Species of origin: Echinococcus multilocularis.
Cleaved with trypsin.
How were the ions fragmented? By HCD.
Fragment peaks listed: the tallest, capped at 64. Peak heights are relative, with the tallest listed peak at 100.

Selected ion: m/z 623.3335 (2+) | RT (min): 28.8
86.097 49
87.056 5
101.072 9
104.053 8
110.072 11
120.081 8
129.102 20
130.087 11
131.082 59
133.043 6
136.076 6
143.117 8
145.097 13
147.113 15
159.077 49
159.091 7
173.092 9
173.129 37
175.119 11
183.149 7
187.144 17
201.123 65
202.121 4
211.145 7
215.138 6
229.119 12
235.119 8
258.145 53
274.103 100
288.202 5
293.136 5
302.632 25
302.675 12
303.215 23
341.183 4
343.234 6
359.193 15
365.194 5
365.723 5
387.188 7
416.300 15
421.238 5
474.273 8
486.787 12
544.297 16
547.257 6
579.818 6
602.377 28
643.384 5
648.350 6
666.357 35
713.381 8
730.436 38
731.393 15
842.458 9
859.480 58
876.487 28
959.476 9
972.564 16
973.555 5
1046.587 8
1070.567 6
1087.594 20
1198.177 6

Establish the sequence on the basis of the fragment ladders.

The 2+ precursor at m/z 623.3335 corresponds to a neutral mass of 1244.652 Da.

y series, C-terminal end first, starting from the mass of water plus a proton (19.018):
y1 147.113: +128.095 = K
y2 303.215: +156.102 = R
y3 416.300: +113.085 = L/I
y4 602.377: +186.077 = W
y5 730.436: +128.059 = Q
y6 859.480: +129.044 = E
y7 972.564: +113.084 = L/I
y8 1087.594: +115.030 = D
Subtracting the last y ion from MH+: 158.07 = a gap that fits A + S, or G + T (order open)

b series, N-terminal residue first, counted from a proton (1.007):
b2 159.077: +158.070 = a gap that fits A + S, or G + T (order open)
b3 274.103: +115.026 = D
b4 387.188: +113.085 = L/I

These steps get as far as [158.070]DLEQWLRK, leaving the gaps open. Read L as L or I.

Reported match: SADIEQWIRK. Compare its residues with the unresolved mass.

158.070 Da is SA, whose residues add up to 158.069.
Whole peptide: calculated 1244.651 Da, measured 1244.652.

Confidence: firm, 99%
Fragment assignments:
274.10: b3
201.12: int. DI-CO
131.08: a2
859.48: y6
86.10: L/I immonium
159.08: b2
730.44: y5
602.38: y4
303.22: y2
1087.59: y8
129.10: y1-H2O
544.30: y8++
972.56: y7
359.19: a4
416.30: y3
147.11: y1
486.79: y7++
229.12: int. DI
130.09: y1-NH3
101.07: Q immonium
842.46: y6-NH3
159.09: W immonium
387.19: b4
579.82: y9++
1070.57: y8-NH3
421.24: y6-H2O++
365.72: y5++